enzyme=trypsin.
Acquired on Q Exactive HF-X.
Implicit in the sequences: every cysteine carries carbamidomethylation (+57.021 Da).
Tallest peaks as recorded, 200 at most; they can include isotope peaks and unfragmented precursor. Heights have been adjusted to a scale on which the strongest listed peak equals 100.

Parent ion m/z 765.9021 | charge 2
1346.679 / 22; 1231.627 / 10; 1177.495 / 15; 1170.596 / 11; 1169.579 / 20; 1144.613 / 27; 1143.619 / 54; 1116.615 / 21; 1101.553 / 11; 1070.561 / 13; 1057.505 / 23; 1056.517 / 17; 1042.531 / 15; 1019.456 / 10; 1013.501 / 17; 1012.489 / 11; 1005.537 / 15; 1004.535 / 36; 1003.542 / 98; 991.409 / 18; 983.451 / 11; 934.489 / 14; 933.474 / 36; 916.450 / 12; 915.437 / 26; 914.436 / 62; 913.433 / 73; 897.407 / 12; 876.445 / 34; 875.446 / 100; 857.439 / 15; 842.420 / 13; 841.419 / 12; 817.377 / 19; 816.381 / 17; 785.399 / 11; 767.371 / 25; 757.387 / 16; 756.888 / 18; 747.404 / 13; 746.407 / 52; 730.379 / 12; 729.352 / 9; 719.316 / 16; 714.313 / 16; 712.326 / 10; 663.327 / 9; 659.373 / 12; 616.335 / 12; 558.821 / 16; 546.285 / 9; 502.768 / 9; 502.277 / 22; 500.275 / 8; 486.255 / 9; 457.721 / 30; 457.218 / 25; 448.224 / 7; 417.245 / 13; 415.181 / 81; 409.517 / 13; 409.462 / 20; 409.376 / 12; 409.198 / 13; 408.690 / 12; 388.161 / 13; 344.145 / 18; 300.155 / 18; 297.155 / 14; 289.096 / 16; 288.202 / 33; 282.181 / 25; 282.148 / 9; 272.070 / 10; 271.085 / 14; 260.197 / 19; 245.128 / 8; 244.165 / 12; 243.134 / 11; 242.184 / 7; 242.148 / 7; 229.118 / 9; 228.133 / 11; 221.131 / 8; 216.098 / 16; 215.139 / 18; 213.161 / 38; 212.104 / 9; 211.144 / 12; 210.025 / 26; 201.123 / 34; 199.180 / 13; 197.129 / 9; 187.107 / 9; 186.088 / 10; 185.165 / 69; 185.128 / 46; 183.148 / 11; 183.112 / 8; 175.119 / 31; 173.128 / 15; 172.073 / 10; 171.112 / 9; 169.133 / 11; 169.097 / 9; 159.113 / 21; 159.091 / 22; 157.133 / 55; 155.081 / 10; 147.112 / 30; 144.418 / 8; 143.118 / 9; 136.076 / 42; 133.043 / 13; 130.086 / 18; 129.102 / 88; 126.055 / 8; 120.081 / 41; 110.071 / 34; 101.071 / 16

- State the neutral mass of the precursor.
  Subtract 1.00728 from the m/z and multiply the result by 2: 1529.790 Da.

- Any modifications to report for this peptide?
  No, none to report.

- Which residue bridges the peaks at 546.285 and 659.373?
  Delta = 113.088; match: leucine or isoleucine (L/I) (residue mass 113.084).

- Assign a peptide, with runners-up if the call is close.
  ALDDIKESIEELR 99%

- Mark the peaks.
  175.12 [y1 +R], 288.20 [y2 +L], 417.25 [y3 +E], 546.29 [y4 +E], 659.37 [y5 +I], 746.41 [y6 +S], 875.45 [y7 +E], 1003.54 [y8 +K], 502.28 [y8 2+], 1116.62 [y9 +I], 558.82 [y9 2+], 616.34 [y10 2+ +D], 1346.68 [y11 +D], 730.38 [y12 2+ +L], 185.13 [b2 +AL], 300.16 [b3 +D], 415.18 [b4 +D], 785.40 [b7 +IKE], 857.44 [y7-H2O], 282.15 [b3-H2O], 157.13 [a2], 756.89 [parent-H2O 2+], 344.15 [LDD internal], 486.26 [DIKE internal], 747.40 [y6 isotope], 757.39 [parent-H2O 2+ isotope], 876.45 [y7 isotope]

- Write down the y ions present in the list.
  y1, y2, y3, y4, y5, y6, y7, y8, y9, y10, y11 and y12.

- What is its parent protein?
  Exonuclease domain-containing protein (DPMN_112582, A0A9D4QQ55, Dreissena polymorpha), residues 200 to 212; it is shared, with other genes numbering 1.

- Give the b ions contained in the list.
  b2, b3, b4 and b7.